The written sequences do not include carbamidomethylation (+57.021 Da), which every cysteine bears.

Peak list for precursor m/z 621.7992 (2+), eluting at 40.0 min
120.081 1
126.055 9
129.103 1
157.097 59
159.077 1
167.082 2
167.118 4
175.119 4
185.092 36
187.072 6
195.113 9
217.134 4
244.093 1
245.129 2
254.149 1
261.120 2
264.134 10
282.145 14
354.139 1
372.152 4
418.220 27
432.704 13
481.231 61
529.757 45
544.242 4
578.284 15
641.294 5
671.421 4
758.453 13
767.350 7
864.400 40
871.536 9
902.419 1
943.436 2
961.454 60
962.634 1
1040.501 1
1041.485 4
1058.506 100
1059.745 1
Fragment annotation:
m/z 120.081: imm. F
m/z 157.097: a2
m/z 167.082: b2-18
m/z 167.118: int(PP-28)
m/z 175.119: y1
m/z 185.092: b2
m/z 195.113: int(PP)
m/z 217.134: int(PF-28)
m/z 245.129: int(PF)
m/z 254.149: a3
m/z 264.134: b3-18
m/z 282.145: b3
m/z 418.220: y3
m/z 432.704: y7^2
m/z 481.231: y8^2
m/z 529.757: y9^2
m/z 544.242: int(PPFSD)
m/z 578.284: y10^2
m/z 641.294: int(PPPFSD)
m/z 767.350: y6
m/z 864.400: y7
m/z 943.436: y8-18
m/z 961.454: y8
m/z 1040.501: y9-18
m/z 1041.485: y9-17
m/z 1058.506: y9
Call: SPPPPFSDWGR - confident
Mods: none; Elemental formula: C58H79N15O16; Protein: F-box only protein 4 (FBXO4, Q9UKT5); Residues: 12-22; Taxon: Homo sapiens; Observed mass: 1241.584 Da; Residues whose order the peaks leave open: F6-D8, W9-G10

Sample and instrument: Taxon: Homo sapiens. Fragmentation mode: HCD.